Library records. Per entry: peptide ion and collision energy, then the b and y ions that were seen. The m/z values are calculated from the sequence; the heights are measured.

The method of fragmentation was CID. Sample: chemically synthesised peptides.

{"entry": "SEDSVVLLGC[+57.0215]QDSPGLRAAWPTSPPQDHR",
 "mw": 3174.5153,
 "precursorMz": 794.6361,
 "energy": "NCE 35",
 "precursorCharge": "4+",
 "mz_values": [312.18,375.19,419.14,518.21,595.98,610.79,617.28,624.99,646.31,652.32,663.33,681.83,706.02,730.36,749.37,759.88,778.37,816.42,836.40,843.45,853.76,886.78,893.46,900.47,907.44,919.80,937.45,942.96,948.81,978.48,987.15,994.49,1001.14,1034.50,1058.52,1071.52,1390.62],
 "intensity_values": [5,2,2,16,16,5,7,14,2,5,7,7,5,12,16,44,56,67,7,19,88,100,7,7,5,21,12,5,9,9,49,5,2,9,5,5,2],
 "ion": ["y2","y6 2+","b4","b5","y16 3+","y10 2+","b6","y17 3+","y11 2+","y5","y18 3+","y12 2+","y19 3+","b7","y6","y13 2+","y21 3+","y14 2+","y7","b8","y23 3+","y24 3+","y16 2+","b9","b17 2+","y25 3+","y8","b18 2+","y26 3+","b19 2+","y27 3+","y18 2+","b28 3+","y9","y19 2+","b20 2+","b13"]}

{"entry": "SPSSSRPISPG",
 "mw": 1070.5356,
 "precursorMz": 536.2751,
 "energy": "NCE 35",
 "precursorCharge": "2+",
 "mz_values": [173.09,185.09,260.12,301.65,359.16,444.23,446.19,450.23,470.26,492.76,498.76,602.29,626.36,699.34,713.39,800.43,812.43,887.46,899.46],
 "intensity_values": [48,24,22,3,4,9,6,19,40,21,8,34,10,1,27,22,34,27,100],
 "ion": ["y2","b2","y3","b6 2+","b4","y9 2+","b5","b9 2+","y5","y10 2+","b10 2+","b6","y6","b7","y7","y8","b8","y9","b9"]}

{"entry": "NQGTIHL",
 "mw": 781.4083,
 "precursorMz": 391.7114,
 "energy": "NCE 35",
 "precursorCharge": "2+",
 "mz_values": [132.10,243.11,269.16,300.13,326.16,334.69,382.24,401.18,483.29,540.31,651.32],
 "intensity_values": [7,46,5,2,11,8,33,2,5,100,2],
 "ion": ["y1","b2","y2","b3","b6 2+","y6 2+","y3","b4","y4","y5","b6"]}

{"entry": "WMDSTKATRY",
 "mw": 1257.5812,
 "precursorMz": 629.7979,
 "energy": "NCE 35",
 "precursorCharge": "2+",
 "mz_values": [318.13,319.68,338.18,370.21,413.72,433.15,439.23,471.24,510.27,520.19,536.76,539.26,621.23,638.36,739.41,749.33,820.37,826.44,921.41,941.47,1072.51],
 "intensity_values": [8,2,6,3,11,9,18,38,54,3,31,24,100,23,19,4,4,34,2,75,9],
 "ion": ["b2","y5 2+","y2","y6 2+","y7 2+","b3","y3","y8 2+","y4","b4","y9 2+","b9 2+","b5","y5","y6","b6","b7","y7","b8","y8","y9"]}